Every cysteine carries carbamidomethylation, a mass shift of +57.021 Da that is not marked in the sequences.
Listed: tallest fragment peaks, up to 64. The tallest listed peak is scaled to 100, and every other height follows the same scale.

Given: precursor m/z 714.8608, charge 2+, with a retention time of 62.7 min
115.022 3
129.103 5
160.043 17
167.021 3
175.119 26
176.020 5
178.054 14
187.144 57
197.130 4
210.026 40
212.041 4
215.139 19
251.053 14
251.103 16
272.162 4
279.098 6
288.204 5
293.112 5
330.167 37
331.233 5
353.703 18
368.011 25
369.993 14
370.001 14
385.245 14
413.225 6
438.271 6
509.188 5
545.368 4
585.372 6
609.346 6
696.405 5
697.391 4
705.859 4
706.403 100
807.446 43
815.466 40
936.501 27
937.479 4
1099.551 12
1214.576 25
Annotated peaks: 175.119 is y1, 187.144 is a2, 197.130 is b2-H2O, 215.139 is b2, 251.103 is int(DY-CO), 279.098 is int(DY), 293.112 is int(YE), 330.167 is b3, 353.703 is y6^2, 413.225 is y3, 509.188 is int(DYET), 609.346 is y5, 705.859 is parent-H2O^2, 706.403 is y6, 807.446 is y7, 1099.551 is y9, 1214.576 is y10
Proposed sequence: TLDYETPPVTHR, probability 99%
Mods: none | Precursor error: +1.8 ppm | Backbone bonds with an ion: 7 of 11 | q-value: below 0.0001 | Organism: Pseudomonas aeruginosa | Measured neutral mass: 1427.707 Da | Order taken from the database: T1-L2, Y4-E5, P8-V9, T10-H11

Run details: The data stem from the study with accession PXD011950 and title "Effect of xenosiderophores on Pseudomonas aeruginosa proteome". The material is from Pseudomonas aeruginosa PAO1. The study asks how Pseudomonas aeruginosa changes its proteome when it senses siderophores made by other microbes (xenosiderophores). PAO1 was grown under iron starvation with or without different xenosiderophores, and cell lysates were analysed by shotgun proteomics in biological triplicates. Recorded for this sample: strain: PAO1; material: cell lysate; medium: iron-starvation medium. Proteolysis was carried out with trypsin. MS used: Q Exactive.